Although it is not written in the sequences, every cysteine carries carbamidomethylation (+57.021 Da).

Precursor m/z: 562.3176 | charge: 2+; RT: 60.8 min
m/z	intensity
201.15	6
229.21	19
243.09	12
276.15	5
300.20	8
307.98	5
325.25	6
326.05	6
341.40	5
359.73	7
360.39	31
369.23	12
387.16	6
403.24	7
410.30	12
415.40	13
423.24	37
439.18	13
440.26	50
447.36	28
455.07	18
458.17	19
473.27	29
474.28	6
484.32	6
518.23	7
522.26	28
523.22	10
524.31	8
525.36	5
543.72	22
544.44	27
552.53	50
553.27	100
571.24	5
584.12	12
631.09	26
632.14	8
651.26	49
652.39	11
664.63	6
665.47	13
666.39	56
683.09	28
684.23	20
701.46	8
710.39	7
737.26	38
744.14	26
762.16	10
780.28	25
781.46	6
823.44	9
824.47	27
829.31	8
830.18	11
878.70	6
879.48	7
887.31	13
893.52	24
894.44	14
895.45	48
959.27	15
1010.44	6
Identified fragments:
ion	m/z
y6	666.39
y4	440.26
y9	895.45
y7	737.26
y8	824.47
b2	229.21
b5	458.17
y7(2+) or b4-H2O	369.23
b3	300.20
b4	387.16
a2	201.15
y10	1010.44
y3	325.25
b6	571.24
Candidate: LDASAILDTAK(+6.02)
Certainty: very high
Modifications: a heavy SILAC label on K11; Monoisotopic mass: 1122.6228 Da; Share of listed intensity explained: 26%; Cleavages seen: 8 of 10; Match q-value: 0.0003; Organism: Mus musculus; Measured neutral mass: 1122.621 Da; Residues whose order the peaks leave open: T9-K11

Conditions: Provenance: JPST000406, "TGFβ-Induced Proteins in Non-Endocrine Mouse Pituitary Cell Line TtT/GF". Organism: Mus musculus. The sample: strain: TtT/GF; material: cultured cells; silac mix: vehicle (light) and TGFβ (heavy); fraction: fraction 2. Enzyme: trypsin. MS/MS acquired on LTQ Orbitrap. MS2 resolution: low (0.5 m/z tolerance).